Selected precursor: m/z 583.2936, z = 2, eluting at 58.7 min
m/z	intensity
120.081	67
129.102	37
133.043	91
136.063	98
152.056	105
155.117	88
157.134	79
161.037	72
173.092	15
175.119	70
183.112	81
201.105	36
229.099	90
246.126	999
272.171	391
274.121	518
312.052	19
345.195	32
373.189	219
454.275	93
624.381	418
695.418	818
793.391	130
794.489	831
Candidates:
  C(cam)LVAGLLS(ph)PR | confident, 99%
Calculated monoisotopic mass: 1164.5726 Da | Error: +0.0 ppm | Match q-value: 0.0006 | Protein's organism: Homo sapiens | Precursor neutral mass: 1164.573 Da | Residues the ladder does not order: C1-L2, A4-S8
Peak identities:
175.119: y1+
272.171: y2+
793.391: y7+
274.121: b2+
373.189: b3+
454.275: y4-H3PO4+
624.381: y6-H3PO4+
695.418: y7-H3PO4+
794.489: y8-H3PO4+
133.043: a1+
246.126: a2+
345.195: a3+

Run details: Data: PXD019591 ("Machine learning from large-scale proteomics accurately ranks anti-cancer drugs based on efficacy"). Source species: Homo sapiens. Sample details: material: cancer cell line. Protease for the digest: trypsin. Analysis was carried out on Q Exactive Plus.